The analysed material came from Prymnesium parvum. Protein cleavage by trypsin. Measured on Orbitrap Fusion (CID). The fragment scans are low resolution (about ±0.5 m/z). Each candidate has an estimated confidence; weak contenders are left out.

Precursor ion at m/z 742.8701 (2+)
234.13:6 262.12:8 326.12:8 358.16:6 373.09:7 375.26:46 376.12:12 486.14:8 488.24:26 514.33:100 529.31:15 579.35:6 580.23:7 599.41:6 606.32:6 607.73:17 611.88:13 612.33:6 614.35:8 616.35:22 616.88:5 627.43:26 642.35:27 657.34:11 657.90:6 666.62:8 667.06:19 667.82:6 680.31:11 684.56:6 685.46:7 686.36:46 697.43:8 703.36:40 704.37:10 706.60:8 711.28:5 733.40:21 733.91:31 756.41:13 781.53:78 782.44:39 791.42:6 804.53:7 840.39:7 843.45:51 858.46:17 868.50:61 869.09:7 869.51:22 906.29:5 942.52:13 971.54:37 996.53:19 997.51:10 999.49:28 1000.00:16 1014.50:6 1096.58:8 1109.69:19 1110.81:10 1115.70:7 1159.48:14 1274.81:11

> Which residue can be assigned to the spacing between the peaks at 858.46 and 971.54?
A difference of 113.08 is observed; it matches leucine or isoleucine (L/I), residue mass 113.08.

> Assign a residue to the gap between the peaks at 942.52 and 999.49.
A residue mass of 57.02, that of glycine (G), matches the observed gap of 56.97.

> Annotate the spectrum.
326.12 b3
486.14 b4
514.33 y4
614.35 a6
627.43 y5
642.35 b6
686.36 y12++
711.28 b7-H2O
733.91 precursor-H2O++
756.41 y6
840.39 b8-H2O
843.45 y7
858.46 b8
942.52 y8
971.54 b9
999.49 y9
1159.48 y10
1274.81 y11

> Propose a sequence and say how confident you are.
LPDC[Carbamidomethyl]GVSEIPLER
Est. probability: 0.99

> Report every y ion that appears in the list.
y4, y5, y6, y7, y8, y9, y10, y11 and y12.